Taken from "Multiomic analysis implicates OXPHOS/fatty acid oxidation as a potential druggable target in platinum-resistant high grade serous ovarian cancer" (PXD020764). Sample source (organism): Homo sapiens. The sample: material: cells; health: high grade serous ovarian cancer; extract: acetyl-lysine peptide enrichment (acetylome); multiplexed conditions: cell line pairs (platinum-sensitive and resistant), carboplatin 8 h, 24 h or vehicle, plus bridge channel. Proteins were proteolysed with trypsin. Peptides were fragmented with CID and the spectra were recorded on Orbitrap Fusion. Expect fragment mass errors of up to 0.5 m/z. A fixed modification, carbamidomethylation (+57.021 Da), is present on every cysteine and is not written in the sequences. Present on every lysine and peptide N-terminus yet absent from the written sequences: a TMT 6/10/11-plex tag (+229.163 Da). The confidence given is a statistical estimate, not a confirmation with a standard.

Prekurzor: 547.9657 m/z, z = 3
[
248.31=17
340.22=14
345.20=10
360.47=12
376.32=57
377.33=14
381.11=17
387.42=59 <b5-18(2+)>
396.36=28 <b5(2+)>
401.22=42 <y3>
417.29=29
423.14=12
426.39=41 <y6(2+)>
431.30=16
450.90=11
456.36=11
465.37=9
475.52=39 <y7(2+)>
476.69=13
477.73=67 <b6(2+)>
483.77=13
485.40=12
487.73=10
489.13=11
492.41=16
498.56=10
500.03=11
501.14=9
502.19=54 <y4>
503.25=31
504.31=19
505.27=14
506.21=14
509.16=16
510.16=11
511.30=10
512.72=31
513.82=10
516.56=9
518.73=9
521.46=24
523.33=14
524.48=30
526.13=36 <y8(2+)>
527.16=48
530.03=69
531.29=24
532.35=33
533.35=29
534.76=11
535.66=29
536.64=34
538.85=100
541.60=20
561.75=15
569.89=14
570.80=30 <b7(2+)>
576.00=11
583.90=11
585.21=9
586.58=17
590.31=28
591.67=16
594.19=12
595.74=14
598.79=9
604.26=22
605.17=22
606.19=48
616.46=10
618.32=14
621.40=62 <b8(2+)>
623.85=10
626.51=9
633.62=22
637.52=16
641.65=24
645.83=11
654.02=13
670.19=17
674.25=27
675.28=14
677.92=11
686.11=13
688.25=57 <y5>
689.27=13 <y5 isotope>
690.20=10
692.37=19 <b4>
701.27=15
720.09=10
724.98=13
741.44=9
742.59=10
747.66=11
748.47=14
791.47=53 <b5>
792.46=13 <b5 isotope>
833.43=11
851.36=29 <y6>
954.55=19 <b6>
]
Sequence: TFLTVYWTPER, probability 0.99
Modified residues: only the fixed ones | Chemical formula: C76[13C]4H117N16[15N]O20 | Precursor error: -0.8 ppm | Bonds covered: 6 of 10 | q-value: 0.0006 | Protein match: Intercellular adhesion molecule 1 (ICAM1, P05362) | Position in protein: 105-115 | Protein's organism: Homo sapiens | Measured neutral mass: 1640.875 Da | Residues the ladder does not order: T1-L3, P9-R11